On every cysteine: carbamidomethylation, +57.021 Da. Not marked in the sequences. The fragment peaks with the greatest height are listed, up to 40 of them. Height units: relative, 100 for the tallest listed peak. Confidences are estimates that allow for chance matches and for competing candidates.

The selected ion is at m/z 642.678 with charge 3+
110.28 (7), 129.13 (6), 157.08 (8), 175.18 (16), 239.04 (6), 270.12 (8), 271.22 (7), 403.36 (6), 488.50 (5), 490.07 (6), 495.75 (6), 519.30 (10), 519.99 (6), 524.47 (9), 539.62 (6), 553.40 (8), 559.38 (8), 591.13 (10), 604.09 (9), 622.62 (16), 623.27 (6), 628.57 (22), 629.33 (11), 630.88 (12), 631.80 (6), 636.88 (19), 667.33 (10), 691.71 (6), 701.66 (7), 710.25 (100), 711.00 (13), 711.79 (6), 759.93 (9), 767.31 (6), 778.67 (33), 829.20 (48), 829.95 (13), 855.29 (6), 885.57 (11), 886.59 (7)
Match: (+43.01)-LLTHPDRNGIVYTLDR
Reliability: 85%
Next best: another sequence or form (15%)
Modified residues: carbamylation on the N-terminus | Backbone bonds with an ion: 10 of 15 | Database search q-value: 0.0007 | Order not fixed by the main ion series: P5-D6, R7-N8, I10-V11, Y12-T13, L14-D15
Peak annotations: 175.18 = y1; 403.36 = y3; 667.33 = y5; 604.09 = y10^2; 710.25 = y12^2; 778.67 = y13^2; 519.30 = y13^3; 829.20 = y14^2; 885.57 = y15^2; 270.12 = b2; 495.75 = b8^2; 524.47 = b9^2; 129.13 = a1; 636.88 = parent-H2O^3

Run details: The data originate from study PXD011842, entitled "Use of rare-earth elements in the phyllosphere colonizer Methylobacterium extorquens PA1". Species: Methylorubrum extorquens PA1. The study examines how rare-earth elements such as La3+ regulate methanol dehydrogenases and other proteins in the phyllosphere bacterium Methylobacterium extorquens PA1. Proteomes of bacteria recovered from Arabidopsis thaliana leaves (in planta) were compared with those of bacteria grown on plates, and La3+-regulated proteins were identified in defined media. Conditions of this sample: strain: PA1; material: bacterial cells. Digested with trypsin. These are HCD spectra acquired on Orbitrap Fusion. Expect fragment mass errors of up to 0.5 m/z.